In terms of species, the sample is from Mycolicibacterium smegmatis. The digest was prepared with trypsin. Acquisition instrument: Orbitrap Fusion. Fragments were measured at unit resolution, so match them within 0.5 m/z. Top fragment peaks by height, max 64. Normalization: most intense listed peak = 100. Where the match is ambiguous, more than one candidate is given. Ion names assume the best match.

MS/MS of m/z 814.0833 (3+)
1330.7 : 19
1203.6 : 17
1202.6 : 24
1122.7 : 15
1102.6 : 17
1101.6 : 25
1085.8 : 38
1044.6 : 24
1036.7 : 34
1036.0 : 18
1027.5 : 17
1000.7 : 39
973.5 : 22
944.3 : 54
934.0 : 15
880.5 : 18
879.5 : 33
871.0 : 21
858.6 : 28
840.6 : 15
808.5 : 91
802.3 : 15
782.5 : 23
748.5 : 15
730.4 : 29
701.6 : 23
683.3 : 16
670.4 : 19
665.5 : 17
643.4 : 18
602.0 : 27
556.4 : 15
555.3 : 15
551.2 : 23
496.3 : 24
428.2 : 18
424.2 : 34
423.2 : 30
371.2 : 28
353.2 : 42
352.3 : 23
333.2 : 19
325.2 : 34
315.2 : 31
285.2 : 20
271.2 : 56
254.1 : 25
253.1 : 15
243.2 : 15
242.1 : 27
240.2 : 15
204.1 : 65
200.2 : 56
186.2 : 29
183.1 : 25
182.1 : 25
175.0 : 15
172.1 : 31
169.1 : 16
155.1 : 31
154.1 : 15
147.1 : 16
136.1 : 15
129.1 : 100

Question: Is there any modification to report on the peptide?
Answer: No, none to report.

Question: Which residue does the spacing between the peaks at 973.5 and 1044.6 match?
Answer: It works out to 71.1, which fits alanine (A) (residue mass 71.0).

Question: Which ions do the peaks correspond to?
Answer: 147.1 -> y1; 204.1 -> y2; 333.2 -> y3; 496.3 -> y4; 643.4 -> y5; 730.4 -> y6; 858.6 -> y7; 973.5 -> y8; 1044.6 -> y9; 1101.6 -> y10; 1202.6 -> y11; 602.0 -> y11++; 1330.7 -> y13; 701.6 -> y14++; 879.5 -> y17++; 944.3 -> y18++; 1000.7 -> y19++; 1036.0 -> y20++; 1085.8 -> y21++; 200.2 -> b2; 271.2 -> b3; 683.3 -> b7; 670.4 -> b14++; 129.1 -> y1-H2O; 186.2 -> y2-H2O; 315.2 -> y3-H2O; 182.1 -> b2-H2O; 253.1 -> b3-H2O; 254.1 -> b3-NH3; 353.2 -> b4-NH3; 423.2 -> b5-H2O; 424.2 -> b5-NH3; 172.1 -> a2; 808.5 -> precursor-H2O+++; 136.1 -> immonium Y; 1102.6 -> y10 isotope; 1203.6 -> y11 isotope

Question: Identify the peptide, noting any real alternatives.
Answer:
  QAAVAIEKLDAGATGADKSFYEGK: 99%

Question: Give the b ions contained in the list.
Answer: b2, b3, b7 and b14.

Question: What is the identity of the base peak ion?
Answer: mz=129.1; ion=y1-H2O; description=the last residue (K), charge 1+ after loss of water